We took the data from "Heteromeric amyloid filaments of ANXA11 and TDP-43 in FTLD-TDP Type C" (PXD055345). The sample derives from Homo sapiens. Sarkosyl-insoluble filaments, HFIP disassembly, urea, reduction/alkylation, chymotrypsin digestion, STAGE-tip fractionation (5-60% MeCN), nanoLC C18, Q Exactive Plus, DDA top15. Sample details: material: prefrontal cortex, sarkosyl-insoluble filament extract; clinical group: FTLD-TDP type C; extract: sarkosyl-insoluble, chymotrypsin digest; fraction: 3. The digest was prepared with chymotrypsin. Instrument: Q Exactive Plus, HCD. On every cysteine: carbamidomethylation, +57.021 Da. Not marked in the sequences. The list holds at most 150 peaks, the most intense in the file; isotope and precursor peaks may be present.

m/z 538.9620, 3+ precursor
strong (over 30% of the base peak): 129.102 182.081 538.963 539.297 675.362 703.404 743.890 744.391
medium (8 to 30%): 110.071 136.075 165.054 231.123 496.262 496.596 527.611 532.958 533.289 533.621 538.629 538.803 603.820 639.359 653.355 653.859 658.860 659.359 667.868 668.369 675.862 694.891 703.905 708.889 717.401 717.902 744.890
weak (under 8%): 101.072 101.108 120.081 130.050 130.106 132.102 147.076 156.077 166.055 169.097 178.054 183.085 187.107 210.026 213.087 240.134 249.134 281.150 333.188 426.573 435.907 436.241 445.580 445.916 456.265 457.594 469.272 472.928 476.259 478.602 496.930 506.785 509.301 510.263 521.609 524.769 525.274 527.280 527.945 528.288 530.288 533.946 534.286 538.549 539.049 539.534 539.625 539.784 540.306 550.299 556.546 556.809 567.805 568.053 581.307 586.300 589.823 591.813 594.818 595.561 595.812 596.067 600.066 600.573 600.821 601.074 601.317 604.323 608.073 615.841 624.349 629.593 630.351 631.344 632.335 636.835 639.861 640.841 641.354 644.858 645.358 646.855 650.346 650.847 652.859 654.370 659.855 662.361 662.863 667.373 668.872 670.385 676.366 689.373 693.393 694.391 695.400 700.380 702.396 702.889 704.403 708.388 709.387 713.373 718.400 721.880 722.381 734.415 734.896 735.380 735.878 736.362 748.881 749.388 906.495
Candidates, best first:
1. KHGRTETIRPASVY, 99%
PTMs: none
Elemental formula: C70H115N23O21
Monoisotopic mass: 1613.8638 Da
Matched intensity: 56%
Bonds covered: 7 of 13
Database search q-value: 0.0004
Species: Homo sapiens
Precursor neutral mass: 1613.864 Da
Interpreted peaks: 182.081 [y_1] | 281.150 [y_2] | 906.495 [y_8] | 646.855 [y_11^2] | 675.362 [y_12^2] | 743.890 [y_13^2] | 496.262 [y_13^3] | 624.349 [b_11^2] | 667.868 [b_12^2] | 717.401 [b_13^2] | 735.380 [y_13-NH3^2] | 249.134 [b_2-NH3] | 615.841 [b_11-NH3^2] | 658.860 [b_12-H2O^2] | 708.889 [b_13-NH3^2] | 101.108 [a_1] | 532.958 [prec-H2O^3] | 533.289 [prec-NH3^3] | 538.963 [prec^3] | 169.097 [internal PA] | 187.107 [internal SV] | 110.071 [immonium H] | 136.075 [immonium Y] | 183.085 [y_1 M+1] | 496.596 [y_13^3 M+1] | 496.930 [y_13^3 M+2] | 533.621 [prec-NH3^3 M+1] | 539.297 [prec^3 M+1] | 659.359 [b_12-H2O^2 M+1] | 659.855 [b_12-H2O^2 M+2] | 668.369 [b_12^2 M+1] | 668.872 [b_12^2 M+2] | 675.862 [y_12^2 M+1] | 676.366 [y_12^2 M+2] | 709.387 [b_13-NH3^2 M+1] | 717.902 [b_13^2 M+1] | 718.400 [b_13^2 M+2] | 735.878 [y_13-NH3^2 M+1] | 744.391 [y_13^2 M+1] | 744.890 [y_13^2 M+2]